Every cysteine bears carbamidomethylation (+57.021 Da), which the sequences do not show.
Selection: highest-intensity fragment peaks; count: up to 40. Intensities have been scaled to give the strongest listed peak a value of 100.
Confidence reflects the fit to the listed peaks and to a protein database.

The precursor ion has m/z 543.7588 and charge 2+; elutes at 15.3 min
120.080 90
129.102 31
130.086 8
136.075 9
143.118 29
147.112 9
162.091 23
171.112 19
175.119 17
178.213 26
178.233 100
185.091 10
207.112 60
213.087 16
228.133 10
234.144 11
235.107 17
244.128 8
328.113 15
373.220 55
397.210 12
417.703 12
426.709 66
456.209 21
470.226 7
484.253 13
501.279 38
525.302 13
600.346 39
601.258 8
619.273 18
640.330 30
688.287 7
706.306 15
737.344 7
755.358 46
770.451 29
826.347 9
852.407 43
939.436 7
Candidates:
#1 FSPDDKYSK - confident
Formula: C49H71N11O17; Precursor error: +0.1 ppm; Explained intensity: 58%; Backbone bonds with an ion: 8 of 8; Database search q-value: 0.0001; Order taken from the database: none
Fragment ions: 120.080 F immonium | 426.709 y7++ | 207.112 a2 | 755.358 y6 | 852.407 y7 | 129.102 y1-H2O | 640.330 y5 | 456.209 int PDDK | 619.273 int PDDKY | 235.107 b2 | 213.087 int PD | 706.306 int PDDKYS | 328.113 int PDD | 525.302 y4 | 417.703 y7-H2O++ | 397.210 y3 | 234.144 y2 | 185.091 int SP | 136.075 Y immonium | 147.112 y1 | 244.128 int DK | 130.086 y1-NH3 | 939.436 y8 | 737.344 y6-H2O | 470.226 y8++

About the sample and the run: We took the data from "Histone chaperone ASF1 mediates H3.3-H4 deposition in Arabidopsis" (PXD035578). Derived from Arabidopsis thaliana. Sample conditions: strain: Col-0; method: IP-MS, 140 min gradient, Orbitrap. Proteins were subjected to digestion with trypsin. The technique used to fragment the peptides was HCD.